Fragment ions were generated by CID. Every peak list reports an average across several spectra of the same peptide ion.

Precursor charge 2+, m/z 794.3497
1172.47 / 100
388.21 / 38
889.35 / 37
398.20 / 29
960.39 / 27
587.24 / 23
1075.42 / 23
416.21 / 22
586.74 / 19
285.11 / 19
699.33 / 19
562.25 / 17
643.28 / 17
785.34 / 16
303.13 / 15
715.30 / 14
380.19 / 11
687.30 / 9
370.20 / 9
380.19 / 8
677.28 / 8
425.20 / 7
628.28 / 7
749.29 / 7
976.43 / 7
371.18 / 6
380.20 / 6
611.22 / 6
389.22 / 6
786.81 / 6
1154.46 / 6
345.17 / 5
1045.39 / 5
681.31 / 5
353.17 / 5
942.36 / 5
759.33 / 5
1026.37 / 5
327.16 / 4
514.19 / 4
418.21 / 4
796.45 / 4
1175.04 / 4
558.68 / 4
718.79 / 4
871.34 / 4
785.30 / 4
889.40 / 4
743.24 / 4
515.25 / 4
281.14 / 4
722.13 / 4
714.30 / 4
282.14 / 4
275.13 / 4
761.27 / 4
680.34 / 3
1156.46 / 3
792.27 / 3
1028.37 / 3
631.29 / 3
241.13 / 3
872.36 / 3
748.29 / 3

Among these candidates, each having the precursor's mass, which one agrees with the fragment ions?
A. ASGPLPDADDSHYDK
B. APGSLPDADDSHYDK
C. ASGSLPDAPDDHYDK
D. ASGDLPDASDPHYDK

Best fit: C
Compare the matched b and y ions: 3 for A, 2 for B, 14 for C and 3 for D.

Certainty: 0.99
Explained peaks: y3 = 425.20, y4 = 562.25, y5 = 677.28, y7 = 889.35, y8 = 960.39, y9 = 1075.42, y10 = 1172.47, y10++ = 586.74, y11++ = 643.28, y13++ = 715.30, b4 = 303.13, b5 = 416.21, b7 = 628.28, b8 = 699.33, y7-H2O = 871.34, y10-H2O = 1154.46, b4-H2O = 285.11, b5-H2O = 398.20, b8-H2O = 681.31, a4 = 275.13, a5 = 388.21, p-H2O++ = 785.34, int(SGSL) = 345.17, int(PDAPDD) = 611.22, int(PDDHYD) = 743.24, a5 isotope = 389.22, y10++ isotope = 587.24, y7-H2O isotope = 872.36